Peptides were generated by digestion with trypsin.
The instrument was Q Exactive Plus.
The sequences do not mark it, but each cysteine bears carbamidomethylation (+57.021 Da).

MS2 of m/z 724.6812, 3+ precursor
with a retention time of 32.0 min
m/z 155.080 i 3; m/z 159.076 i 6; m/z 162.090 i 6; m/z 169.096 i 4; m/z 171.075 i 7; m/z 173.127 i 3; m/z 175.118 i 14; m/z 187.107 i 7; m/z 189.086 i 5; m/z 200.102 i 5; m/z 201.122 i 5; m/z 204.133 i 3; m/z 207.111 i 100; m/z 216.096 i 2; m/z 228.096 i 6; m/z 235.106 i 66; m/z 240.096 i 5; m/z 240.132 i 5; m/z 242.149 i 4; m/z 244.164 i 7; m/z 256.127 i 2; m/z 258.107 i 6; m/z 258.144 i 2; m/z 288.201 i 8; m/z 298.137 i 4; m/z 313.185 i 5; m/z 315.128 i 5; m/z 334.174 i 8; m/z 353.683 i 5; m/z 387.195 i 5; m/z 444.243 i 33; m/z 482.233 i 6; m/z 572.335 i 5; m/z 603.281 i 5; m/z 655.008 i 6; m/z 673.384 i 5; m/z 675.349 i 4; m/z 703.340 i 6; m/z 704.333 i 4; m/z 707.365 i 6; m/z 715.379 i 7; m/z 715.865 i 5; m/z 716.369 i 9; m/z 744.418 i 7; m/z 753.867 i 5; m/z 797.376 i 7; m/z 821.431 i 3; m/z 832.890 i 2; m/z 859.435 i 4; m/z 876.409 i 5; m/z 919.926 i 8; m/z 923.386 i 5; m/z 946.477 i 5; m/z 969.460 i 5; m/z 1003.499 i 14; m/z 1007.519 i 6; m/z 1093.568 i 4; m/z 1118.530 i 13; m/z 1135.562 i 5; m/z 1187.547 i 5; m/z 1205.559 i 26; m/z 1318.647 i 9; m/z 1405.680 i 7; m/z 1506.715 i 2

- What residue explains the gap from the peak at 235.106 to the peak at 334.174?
  Between the peaks lies a gap of 99.068, matching valine (V), for which the residue mass is 99.068.

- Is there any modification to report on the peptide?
  Nope.

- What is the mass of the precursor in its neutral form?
  The calculation (m/z − 1.00728) × 3 returns 2171.022 Da.

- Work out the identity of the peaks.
  159.08  internal SA
169.10  internal PA
171.08  internal ST-H2O
173.13  internal SL-CO
187.11  internal VS
189.09  internal ST
201.12  internal SL
207.11  a2
235.11  b2
258.14  y2-H2O
298.14  internal PAE
334.17  b3
444.24  y4
572.34  y5
603.28  y12 2+
673.38  y6
703.34  y14 2+
744.42  y7
753.87  y15 2+
797.38  y16 2+
832.89  y17 2+
859.44  y8
876.41  y18 2+
919.93  y19 2+
946.48  y9
969.46  y20 2+
1003.50  y10
1118.53  y11
1187.55  y12-H2O
1205.56  y12
1318.65  y13
1405.68  y14
1506.72  y15

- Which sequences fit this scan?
  SFVSSASTSLSDGSDATKPAEK - 99%

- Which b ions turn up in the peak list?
  b2 and b3.

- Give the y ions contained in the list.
  y4, y5, y6, y7, y8, y9, y10, y11, y12, y13, y14, y15, y16, y17, y18, y19 and y20.

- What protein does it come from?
  RanBD1 domain-containing protein (PHATRDRAFT_49127, B7G9K6), residues 458 to 479.

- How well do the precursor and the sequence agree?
  Calculation gives m/z 724.6816, hence an error of -0.6 ppm.